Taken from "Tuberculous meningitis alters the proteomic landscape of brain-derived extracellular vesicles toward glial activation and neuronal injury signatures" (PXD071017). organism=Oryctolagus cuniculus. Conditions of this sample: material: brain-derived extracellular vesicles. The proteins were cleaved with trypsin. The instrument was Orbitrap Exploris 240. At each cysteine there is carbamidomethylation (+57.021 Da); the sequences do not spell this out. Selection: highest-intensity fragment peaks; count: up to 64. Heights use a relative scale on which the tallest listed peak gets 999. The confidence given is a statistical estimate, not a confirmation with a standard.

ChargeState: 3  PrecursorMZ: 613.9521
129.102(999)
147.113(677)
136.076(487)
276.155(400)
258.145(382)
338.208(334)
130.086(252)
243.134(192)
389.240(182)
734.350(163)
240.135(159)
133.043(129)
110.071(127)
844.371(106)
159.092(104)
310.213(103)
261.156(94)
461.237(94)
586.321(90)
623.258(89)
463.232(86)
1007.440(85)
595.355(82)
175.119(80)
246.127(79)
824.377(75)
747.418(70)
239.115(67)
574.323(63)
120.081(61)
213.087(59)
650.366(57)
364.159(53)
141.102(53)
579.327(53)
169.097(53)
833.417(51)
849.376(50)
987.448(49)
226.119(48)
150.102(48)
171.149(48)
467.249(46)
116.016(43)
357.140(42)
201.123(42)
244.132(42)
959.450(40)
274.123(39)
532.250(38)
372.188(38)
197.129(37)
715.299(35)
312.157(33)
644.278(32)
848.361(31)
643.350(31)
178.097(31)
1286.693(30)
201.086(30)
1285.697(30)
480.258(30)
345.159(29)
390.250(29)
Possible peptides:
  VGKDDEAEYVCIAENK: 0.99
Mods: only the fixed ones
Theoretical neutral mass: 1838.8356 Da
Error: -0.6 ppm
Share of listed intensity explained: 47%
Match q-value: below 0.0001
Precursor neutral mass: 1838.834 Da
Stretches of unproven order: V1-E8, A13-E14
Peak assignments: a2 = 129.102, y1-NH3 = 130.086, imm C(cam) = 133.043, imm Y = 136.076, y1 = 147.113, int EA = 201.086, y2-NH3 = 244.132, int CI-CO = 246.127, y2 = 261.156, int CI = 274.123, int CIA = 345.159, y3-H2O = 372.188, y4 = 461.237, y5 = 574.323, y6 = 734.350, y7 = 833.417, b8 = 844.371, b9 = 1007.440